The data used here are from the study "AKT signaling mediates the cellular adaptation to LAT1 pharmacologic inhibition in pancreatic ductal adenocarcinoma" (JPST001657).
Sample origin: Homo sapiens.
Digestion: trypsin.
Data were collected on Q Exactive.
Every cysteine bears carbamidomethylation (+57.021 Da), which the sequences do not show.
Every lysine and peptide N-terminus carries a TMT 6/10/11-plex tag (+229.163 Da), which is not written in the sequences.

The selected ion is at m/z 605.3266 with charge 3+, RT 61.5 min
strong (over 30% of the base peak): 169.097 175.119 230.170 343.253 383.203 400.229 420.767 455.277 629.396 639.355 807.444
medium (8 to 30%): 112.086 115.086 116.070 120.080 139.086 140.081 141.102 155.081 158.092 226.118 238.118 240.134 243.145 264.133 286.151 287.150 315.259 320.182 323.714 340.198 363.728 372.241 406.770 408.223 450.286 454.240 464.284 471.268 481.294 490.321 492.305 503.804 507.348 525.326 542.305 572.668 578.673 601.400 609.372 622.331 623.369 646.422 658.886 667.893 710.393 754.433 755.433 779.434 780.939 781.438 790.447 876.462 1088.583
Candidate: LFRPPS[Phospho]PAPAAPGAR, probability 99%
Elemental formula: C77[13C]4H130N22[15N]O22P
Calculated monoisotopic mass: 1812.9603 Da
Explained intensity: 72%
Bond coverage: 12 of 14
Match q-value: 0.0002
Source protein: Threonylcarbamoyl-AMP synthase (YRDC, Q86U90)
Location: 32-46
Organism: Homo sapiens
Neutral mass: 1812.958 Da
Annotated peaks:
ion	m/z
y1+	175.119
y4+	400.229
y5+	471.268
y6+	542.305
y7+	639.355
y7++	320.182
y8+	710.393
y9+	807.444
b1+	343.253
b2+	490.321
b3+	646.422
b3++	323.714
b4++	372.241
b5++	420.767
y1-NH3+	158.092
y3-NH3+	286.151
y4-NH3+	383.203
y5-NH3+	454.240
y7-NH3+	622.331
y10-H3PO4+	876.462
b3-NH3+	629.396
b4-NH3++	363.728
b6-H3PO4++	455.277
b7-H3PO4++	503.804
b10-H3PO4++	623.369
b11-H3PO4++	658.886
a1+	315.259
parent-H3PO4+++	572.668
int PA-CO	141.102
int PG	155.081
int PA	169.097
int APG	226.118
int APA	240.134
int PAPAA	408.223
imm. R-NH3	112.086
imm. F	120.080
tag ion	230.170